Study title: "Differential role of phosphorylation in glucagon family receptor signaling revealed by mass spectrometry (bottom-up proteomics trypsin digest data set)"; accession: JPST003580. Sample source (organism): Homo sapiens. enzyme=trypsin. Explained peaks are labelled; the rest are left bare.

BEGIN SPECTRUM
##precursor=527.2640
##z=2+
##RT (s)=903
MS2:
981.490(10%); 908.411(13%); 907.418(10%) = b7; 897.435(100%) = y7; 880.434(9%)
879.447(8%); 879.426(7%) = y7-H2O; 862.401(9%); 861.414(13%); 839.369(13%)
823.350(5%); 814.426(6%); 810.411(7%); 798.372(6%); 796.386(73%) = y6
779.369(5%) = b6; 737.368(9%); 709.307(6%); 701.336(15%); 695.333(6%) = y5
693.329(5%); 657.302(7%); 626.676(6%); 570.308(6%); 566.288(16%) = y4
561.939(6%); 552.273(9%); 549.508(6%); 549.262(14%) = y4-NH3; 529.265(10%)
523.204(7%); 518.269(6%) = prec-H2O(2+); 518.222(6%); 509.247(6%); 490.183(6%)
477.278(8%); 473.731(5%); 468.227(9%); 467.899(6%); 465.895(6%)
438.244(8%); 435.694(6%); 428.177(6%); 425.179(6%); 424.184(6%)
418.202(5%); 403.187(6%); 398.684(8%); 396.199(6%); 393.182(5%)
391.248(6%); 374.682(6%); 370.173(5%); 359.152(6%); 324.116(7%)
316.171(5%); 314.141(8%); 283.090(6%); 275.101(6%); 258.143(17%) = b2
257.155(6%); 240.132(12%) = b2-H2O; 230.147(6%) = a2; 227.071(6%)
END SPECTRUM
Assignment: [Carbamidomethyl]-VTTEQYQK 0.80